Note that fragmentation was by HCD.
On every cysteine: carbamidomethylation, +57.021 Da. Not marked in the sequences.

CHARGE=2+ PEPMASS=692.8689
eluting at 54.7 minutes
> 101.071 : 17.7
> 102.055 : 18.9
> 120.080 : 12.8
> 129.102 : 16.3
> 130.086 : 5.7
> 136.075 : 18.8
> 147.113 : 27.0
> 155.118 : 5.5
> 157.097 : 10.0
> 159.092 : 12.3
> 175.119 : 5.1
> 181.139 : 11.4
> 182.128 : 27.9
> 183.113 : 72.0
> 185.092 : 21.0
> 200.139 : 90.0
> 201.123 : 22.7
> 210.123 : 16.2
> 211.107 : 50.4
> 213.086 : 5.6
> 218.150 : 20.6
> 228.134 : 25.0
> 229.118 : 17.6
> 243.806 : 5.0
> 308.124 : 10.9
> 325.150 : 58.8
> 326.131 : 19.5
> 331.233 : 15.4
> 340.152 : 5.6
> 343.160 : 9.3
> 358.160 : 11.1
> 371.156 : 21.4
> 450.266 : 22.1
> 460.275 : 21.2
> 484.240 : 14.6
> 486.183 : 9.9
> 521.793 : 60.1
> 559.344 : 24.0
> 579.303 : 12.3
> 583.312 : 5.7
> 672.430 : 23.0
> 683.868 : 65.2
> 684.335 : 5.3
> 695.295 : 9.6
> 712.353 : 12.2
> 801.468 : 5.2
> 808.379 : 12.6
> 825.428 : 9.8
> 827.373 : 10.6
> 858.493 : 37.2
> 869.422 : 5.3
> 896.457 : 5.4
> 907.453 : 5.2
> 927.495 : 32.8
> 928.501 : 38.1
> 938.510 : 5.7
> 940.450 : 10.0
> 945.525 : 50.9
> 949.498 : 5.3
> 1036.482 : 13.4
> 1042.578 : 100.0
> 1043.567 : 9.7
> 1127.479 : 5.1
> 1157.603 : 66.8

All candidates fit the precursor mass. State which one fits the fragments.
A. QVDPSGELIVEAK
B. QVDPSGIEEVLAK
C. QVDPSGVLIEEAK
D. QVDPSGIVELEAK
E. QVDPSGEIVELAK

Option E, QVDPSGEIVELAK. Matched b and y ions: 13 for A, 13 for B, 11 for C, 12 for D and 15 for E.

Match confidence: 0.99
Fragment ions: 1042.578 y10, 200.139 a2, 1157.603 y11, 683.868 precursor-H2O++, 521.793 y10++, 325.150 b3-H2O, 945.525 y9, 211.107 b2-NH3, 928.501 y9-NH3, 858.493 y8, 147.113 y1, 228.134 b2, 559.344 y5, 672.430 y6, 201.123 y2-NH3, 371.156 internal PSGE, 460.275 y4, 185.092 internal PS, 218.150 y2, 326.131 b3-NH3, 102.055 Imm-E, 101.071 a1, 229.118 internal VE, 129.102 y1-H2O, 210.123 b2-H2O, 331.233 y3, 484.240 internal PSGEI, 808.379 b8-H2O, 579.303 y11++, 157.097 internal PS-CO, 695.295 b7-H2O, 343.160 b3, 583.312 internal PSGEIV, 130.086 y1-NH3, 213.086 internal DP, 801.468 y7, 907.453 b9-H2O